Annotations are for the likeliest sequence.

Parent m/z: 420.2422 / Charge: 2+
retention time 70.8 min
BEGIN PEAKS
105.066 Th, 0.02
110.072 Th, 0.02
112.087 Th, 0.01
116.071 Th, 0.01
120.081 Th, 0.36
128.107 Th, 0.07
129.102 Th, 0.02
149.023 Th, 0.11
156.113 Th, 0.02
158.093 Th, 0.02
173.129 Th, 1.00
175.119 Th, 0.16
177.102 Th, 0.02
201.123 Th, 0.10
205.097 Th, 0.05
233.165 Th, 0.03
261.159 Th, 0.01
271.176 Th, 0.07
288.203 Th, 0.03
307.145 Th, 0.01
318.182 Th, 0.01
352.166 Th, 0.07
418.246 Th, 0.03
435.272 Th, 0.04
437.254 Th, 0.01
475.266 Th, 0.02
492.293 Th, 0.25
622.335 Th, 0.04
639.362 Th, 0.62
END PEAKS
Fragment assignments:
  175.119 y1 +R
  435.272 y3 +LF
  492.293 y4 +G
  639.362 y5 +F
  201.123 b2 +IS
  158.093 y1-NH3
  418.246 y3-NH3
  475.266 y4-NH3
  622.335 y5-NH3
  173.129 a2
  177.102 FG-CO internal
  205.097 FG internal
  233.165 LF-CO internal
  261.159 LF internal
  318.182 FGL internal
  112.087 imm. R-NH3
  120.081 imm. F
Peptide: ISFGLFR, 0.85; else ISFGFLR, 0.05
The order of two neighbouring residues is in doubt.
PTMs: none | Precursor error: -0.3 ppm

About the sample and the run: Sample organism: Drosophila melanogaster. The protease used was trypsin. Run on Q Exactive, fragmented with HCD.